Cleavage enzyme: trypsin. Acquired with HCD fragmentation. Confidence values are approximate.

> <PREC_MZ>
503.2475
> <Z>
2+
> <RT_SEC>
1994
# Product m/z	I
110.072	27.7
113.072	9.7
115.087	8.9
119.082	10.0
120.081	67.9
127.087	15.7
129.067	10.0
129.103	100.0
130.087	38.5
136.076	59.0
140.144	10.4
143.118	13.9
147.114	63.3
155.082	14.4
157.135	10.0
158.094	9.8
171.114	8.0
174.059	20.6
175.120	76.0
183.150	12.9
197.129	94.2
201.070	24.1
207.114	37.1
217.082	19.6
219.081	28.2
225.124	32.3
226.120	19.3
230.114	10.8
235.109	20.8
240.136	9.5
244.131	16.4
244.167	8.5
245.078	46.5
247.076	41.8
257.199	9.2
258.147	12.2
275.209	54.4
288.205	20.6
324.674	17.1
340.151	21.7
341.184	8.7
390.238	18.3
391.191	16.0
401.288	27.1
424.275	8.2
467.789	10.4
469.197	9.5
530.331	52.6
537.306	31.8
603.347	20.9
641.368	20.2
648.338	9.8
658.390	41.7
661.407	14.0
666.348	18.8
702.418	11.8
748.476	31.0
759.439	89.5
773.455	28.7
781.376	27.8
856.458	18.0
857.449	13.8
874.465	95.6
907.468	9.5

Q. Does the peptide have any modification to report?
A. Yes, the peptide carries cyclisation to pyroglutamate on the N-terminus.

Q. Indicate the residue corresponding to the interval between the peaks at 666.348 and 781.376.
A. They sit 115.028 apart, and that matches aspartate (D) (residue mass 115.027).

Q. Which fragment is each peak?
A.
- 147.11: y1
- 275.21: y2
- 390.24: y3
- 537.31: y4
- 666.35: y5
- 781.38: y6
- 391.19: y6 2+
- 225.12: b2
- 340.15: b3
- 469.20: b4
- 129.10: y1-H2O
- 130.09: y1-NH3
- 257.20: y2-H2O
- 648.34: y5-H2O
- 324.67: y5-H2O 2+
- 207.11: b2-H2O
- 197.13: a2
- 120.08: imm(F)

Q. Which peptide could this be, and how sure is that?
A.
  [-17.0265]-QLDEFDKK (0.99)

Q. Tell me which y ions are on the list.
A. y1, y2, y3, y4, y5 and y6.

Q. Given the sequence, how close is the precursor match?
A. The theoretical m/z is 503.2480, which gives an error of -1.0 ppm.